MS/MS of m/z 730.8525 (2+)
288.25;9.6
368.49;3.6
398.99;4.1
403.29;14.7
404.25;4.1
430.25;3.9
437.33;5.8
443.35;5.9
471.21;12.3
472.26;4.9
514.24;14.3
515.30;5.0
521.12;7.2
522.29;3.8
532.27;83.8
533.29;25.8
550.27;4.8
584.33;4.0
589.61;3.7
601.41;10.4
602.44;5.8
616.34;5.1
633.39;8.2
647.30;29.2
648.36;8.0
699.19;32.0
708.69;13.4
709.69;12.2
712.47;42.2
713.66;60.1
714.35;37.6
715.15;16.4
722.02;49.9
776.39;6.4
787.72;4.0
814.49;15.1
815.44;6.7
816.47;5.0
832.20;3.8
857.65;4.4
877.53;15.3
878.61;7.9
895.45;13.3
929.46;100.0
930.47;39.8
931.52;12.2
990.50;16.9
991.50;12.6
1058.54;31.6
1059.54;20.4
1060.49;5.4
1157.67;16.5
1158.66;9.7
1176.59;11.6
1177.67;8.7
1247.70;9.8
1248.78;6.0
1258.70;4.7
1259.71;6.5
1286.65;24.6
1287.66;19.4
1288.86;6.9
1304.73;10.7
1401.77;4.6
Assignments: 403.29 is y3 | 404.25 is y3 M+1 | 430.25 is y7-H2O++ | 443.35 is a4 | 471.21 is b4 | 472.26 is b4 M+1 | 514.24 is y4-H2O | 532.27 is y4 | 533.29 is y4 M+1 | 584.33 is b5 | 647.30 is y5 | 648.36 is y5 M+1 | 722.02 is p-H2O++ | 776.39 is y6 | 814.49 is b7 | 815.44 is b7 M+1 | 877.53 is y7 | 878.61 is y7 M+1 | 929.46 is b8 | 930.47 is b8 M+1 | 990.50 is y8 | 991.50 is y8 M+1 | 1058.54 is b9 | 1059.54 is b9 M+1 | 1157.67 is b10 | 1158.66 is b10 M+1 | 1176.59 is y10 | 1177.67 is y10 M+1 | 1247.70 is y11 | 1248.78 is y11 M+1 | 1258.70 is a11 | 1286.65 is b11 | 1287.66 is b11 M+1
Candidate sequences:
1. (+57.02)-RAGELTEDEVER: low, 45%
2. RAGE(+57.02)LTEDEVER: very low, 25%
3. none of these: very low, 30%
The doubt is over which residue is modified.
Measured neutral mass: 1459.690 Da

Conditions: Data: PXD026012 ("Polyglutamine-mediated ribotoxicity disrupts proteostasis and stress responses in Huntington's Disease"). Organisms in this study: Homo sapiens and Mus musculus. Experimental condition: method: CID, ion trap MS/MS peak list (MaxQuant). enzyme=trypsin. Fragment masses are of low resolution, good to about 0.5 m/z.